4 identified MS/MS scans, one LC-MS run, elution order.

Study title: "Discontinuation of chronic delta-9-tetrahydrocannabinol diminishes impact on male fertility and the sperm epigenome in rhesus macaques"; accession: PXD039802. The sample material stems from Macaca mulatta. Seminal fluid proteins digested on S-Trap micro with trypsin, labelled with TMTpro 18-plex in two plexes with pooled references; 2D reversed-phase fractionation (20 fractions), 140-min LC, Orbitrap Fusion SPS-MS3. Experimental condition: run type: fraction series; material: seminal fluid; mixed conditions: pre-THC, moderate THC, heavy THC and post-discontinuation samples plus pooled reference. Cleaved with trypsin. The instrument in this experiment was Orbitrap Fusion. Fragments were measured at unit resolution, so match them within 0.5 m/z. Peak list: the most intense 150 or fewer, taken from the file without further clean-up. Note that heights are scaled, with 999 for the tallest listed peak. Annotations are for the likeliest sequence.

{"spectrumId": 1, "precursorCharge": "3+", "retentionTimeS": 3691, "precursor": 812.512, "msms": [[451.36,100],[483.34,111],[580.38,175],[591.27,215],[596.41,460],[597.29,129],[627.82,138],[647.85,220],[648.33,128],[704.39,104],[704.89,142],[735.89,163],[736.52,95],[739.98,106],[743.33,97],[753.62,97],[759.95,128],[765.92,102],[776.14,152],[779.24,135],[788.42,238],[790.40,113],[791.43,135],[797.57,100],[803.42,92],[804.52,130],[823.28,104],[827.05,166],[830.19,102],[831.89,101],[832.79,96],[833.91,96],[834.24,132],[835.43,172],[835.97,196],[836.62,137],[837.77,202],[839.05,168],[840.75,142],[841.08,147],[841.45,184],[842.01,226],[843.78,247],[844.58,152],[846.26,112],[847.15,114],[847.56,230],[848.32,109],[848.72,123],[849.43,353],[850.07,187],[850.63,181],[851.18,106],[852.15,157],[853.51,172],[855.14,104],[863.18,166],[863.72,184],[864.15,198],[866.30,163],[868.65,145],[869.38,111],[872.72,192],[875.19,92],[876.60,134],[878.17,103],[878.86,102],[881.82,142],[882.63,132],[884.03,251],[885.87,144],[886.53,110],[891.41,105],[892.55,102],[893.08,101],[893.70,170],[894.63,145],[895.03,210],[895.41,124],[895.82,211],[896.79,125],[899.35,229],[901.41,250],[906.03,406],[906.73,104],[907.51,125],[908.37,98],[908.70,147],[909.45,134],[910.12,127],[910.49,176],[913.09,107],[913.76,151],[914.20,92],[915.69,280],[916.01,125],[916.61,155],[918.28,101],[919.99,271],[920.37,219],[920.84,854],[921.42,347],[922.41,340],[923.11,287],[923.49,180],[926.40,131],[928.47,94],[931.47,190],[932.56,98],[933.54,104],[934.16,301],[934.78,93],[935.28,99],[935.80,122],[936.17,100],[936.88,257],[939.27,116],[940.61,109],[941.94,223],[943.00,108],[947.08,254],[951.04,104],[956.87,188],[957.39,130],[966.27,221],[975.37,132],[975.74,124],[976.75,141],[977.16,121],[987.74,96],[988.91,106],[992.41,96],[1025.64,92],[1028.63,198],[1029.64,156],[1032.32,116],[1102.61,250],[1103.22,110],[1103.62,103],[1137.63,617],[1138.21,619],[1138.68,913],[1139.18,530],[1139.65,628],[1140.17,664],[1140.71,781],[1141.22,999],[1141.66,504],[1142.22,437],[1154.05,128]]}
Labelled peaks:
y_5: 596.41
y_6: 1028.63
b_8++: 920.84
y_5 M+1: 597.29
y_6 M+1: 1029.64
Interpretation: (+304.21)-K(+304.21)VESELIK(+304.21)PINPR
Probability correct: 90%
Explained intensity: 6% | Backbone bonds with an ion: 2 of 12 | Order not shown by the fragments: K1-I7, P9-R13

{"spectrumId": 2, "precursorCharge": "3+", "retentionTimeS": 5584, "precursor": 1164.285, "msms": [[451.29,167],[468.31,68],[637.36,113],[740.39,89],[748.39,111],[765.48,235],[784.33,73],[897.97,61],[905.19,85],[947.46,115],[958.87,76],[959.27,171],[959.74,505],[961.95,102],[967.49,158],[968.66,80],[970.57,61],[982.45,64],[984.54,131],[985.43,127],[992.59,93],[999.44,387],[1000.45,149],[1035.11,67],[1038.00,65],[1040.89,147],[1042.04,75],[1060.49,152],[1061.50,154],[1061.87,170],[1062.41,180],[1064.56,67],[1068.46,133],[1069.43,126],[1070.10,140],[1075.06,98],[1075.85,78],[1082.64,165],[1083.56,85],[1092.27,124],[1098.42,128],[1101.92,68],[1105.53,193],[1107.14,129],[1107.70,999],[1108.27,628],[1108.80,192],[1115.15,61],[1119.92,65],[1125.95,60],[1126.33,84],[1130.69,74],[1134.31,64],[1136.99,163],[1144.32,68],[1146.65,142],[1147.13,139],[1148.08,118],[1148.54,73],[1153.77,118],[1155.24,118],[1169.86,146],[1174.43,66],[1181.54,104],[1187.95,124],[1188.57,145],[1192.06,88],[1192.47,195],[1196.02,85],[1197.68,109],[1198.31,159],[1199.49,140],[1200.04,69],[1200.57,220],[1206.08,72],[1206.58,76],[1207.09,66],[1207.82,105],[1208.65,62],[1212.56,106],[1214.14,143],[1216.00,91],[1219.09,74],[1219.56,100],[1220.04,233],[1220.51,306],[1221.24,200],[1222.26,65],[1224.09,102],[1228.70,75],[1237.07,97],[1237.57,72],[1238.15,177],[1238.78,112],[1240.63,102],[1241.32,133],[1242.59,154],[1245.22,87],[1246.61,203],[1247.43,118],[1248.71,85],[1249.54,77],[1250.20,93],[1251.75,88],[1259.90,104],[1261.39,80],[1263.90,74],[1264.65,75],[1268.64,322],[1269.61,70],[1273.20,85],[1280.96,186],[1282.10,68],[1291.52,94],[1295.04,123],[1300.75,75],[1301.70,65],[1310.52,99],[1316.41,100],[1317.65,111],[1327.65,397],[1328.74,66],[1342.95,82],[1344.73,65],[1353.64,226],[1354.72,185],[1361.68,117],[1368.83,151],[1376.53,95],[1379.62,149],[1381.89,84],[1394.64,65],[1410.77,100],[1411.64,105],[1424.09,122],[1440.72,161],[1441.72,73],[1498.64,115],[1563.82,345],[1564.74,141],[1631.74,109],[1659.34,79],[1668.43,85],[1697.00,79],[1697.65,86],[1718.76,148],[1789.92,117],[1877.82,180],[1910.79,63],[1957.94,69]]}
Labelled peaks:
y_1: 451.29
y_3: 740.39
y_5: 999.44
y_6: 1098.42
y_8: 1327.65
y_9: 1440.72
y_11: 1697.00
y_14++: 992.59
y_15++: 1040.89
y_17++: 1126.33
b_6: 984.54
b_8: 1240.63
b_9: 1353.64
b_10: 1410.77
b_14++: 897.97
b_15++: 961.95
b_17++: 1082.64
b_18++: 1146.65
b_20++: 1246.61
b_22++: 1376.53
y_5-NH3: 982.45
b_6-NH3: 967.49
y_20++ or y_8-NH3: 1310.52
b_6-NH3 M+1: 968.66
y_5 M+1: 1000.45
y_8 M+1: 1328.74
b_9 M+1: 1354.72
b_10 M+1: 1411.64
y_9 M+1: 1441.72
Interpretation: (+304.21)-GMQIHIQQIGPGMVQQIQTVC(+57.02)VEC(+57.02)K(+304.21)
Probability correct: 99%
Explained intensity: 21% | Backbone bonds with an ion: 14 of 24 | Order not shown by the fragments: G1-I6, G12-V14, C21-V22, E23-C24

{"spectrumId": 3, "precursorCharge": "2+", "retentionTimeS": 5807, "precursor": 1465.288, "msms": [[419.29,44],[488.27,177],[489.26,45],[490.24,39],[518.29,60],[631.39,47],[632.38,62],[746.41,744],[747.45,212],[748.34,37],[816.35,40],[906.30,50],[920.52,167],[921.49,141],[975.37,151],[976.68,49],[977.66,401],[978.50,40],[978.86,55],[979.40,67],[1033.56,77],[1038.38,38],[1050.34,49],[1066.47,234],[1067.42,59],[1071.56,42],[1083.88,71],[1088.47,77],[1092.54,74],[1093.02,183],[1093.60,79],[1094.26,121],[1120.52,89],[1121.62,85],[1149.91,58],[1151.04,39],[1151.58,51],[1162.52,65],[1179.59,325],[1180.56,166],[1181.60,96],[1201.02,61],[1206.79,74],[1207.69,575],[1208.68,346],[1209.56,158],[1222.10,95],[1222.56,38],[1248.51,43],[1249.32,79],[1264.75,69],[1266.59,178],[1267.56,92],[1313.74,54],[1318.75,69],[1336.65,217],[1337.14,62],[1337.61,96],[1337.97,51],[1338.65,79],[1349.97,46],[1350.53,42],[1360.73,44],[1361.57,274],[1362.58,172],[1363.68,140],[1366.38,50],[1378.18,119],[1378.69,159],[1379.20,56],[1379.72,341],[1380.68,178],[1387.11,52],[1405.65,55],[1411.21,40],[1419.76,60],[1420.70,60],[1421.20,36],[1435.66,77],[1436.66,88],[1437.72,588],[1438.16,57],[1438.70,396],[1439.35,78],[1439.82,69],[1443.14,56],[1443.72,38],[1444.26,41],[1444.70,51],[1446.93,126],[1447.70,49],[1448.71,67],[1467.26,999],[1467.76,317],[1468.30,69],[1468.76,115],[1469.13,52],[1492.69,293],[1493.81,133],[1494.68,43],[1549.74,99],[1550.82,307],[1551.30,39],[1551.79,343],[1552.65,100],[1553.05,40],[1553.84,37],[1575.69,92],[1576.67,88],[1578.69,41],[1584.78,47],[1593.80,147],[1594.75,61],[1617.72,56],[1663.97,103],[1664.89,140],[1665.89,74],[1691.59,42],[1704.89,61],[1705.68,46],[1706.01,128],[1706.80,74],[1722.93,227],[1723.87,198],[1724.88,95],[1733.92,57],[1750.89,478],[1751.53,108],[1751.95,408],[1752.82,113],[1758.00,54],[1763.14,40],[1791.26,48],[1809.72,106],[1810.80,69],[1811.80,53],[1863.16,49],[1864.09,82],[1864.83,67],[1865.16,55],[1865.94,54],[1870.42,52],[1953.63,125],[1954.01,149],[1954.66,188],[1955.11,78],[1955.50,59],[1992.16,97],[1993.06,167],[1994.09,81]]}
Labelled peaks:
y_4: 488.27
y_5: 920.52
y_6: 1033.56
y_7: 1120.52
y_8: 1207.69
y_9: 1336.65
y_10: 1437.72
y_11: 1550.82
y_12: 1663.97
y_13: 1750.89
y_14: 1864.09
y_16++: 1092.54
y_18++: 1206.79
b_1: 419.29
b_2: 518.29
b_3: 631.39
b_4: 746.41
b_5: 906.30
b_6: 1066.47
b_7: 1179.59
b_8: 1266.59
b_9: 1379.72
b_10: 1492.69
b_11: 1593.80
b_12: 1722.93
y_10-H2O: 1419.76
y_13-NH3: 1733.92
b_7-NH3: 1162.52
b_8-H2O: 1248.51
b_9-H2O: 1361.57
b_12-H2O: 1704.89
b_15-NH3: 1993.06
a_6: 1038.38
a_7: 1151.58
y_4 M+1: 489.26
b_4 M+1: 747.45
b_6 M+1: 1067.42
b_7 M+1: 1180.56
y_8 M+1: 1208.68
b_8 M+1: 1267.56
b_9 M+1: 1380.68
b_10 M+1: 1493.81
b_11 M+1: 1594.75
b_12 M+1: 1723.87
b_15-NH3 M+1: 1994.09
Interpretation: (+304.21)-NVLDC(+57.02)C(+57.02)ISLLTESSLK(+304.21)PTDR
Probability correct: 99%
Explained intensity: 44% | Backbone bonds with an ion: 16 of 19 | Order not shown by the fragments: P17-R20

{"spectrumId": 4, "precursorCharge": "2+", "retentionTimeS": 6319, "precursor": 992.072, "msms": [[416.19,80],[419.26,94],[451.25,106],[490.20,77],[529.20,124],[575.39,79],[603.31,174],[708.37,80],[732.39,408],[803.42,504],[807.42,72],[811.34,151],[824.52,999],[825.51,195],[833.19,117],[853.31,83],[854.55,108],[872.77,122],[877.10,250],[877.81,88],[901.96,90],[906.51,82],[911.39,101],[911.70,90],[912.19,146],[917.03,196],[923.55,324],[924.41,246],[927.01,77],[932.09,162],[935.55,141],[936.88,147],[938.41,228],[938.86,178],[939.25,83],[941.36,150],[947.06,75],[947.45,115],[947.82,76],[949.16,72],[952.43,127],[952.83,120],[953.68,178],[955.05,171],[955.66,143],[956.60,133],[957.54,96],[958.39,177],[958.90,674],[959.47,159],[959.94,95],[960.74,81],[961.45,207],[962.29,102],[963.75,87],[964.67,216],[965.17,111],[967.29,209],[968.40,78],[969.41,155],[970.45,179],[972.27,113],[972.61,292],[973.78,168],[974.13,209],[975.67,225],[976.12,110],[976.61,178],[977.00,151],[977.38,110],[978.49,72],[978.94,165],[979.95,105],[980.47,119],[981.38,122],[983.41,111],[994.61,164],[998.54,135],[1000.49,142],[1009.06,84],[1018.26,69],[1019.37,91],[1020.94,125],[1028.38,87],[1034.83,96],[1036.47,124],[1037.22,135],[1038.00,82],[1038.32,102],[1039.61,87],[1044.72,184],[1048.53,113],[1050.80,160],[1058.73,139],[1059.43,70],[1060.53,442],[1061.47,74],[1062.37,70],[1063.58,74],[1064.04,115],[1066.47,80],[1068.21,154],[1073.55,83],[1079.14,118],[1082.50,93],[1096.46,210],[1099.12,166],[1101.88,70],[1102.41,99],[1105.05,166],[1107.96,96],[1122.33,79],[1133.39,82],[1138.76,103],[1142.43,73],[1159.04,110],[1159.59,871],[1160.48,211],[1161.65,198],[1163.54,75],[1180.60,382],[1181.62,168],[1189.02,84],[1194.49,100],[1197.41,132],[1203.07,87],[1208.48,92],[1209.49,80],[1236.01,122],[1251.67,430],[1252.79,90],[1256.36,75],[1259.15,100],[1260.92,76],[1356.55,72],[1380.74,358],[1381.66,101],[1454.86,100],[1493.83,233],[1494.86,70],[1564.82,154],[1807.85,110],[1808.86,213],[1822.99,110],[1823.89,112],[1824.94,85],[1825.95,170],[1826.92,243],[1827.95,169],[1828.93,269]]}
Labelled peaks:
y_4: 416.19
y_5: 529.20
y_8: 824.52
y_9: 923.55
y_10: 994.61
y_11: 1180.60
y_12: 1251.67
y_13: 1380.74
y_14: 1493.83
y_15: 1564.82
b_1: 419.26
b_2: 490.20
b_3: 603.31
b_4: 732.39
b_5: 803.42
b_7: 1060.53
b_8: 1159.59
b_11: 1454.86
y_8-NH3: 807.42
y_9-NH3: 906.51
y_11-NH3: 1163.54
a_3: 575.39
y_8 M+1: 825.51
y_9 M+1: 924.41
b_7 M+1: 1061.47
b_8 M+1: 1160.48
y_11 M+1: 1181.62
y_12 M+1: 1252.79
y_13 M+1: 1381.66
y_14 M+1: 1494.86
Interpretation: (+304.21)-NALEAWAVPVVLGPSR
Probability correct: 99%
Explained intensity: 32% | Backbone bonds with an ion: 10 of 15 | Order not shown by the fragments: P9-V11, G13-R16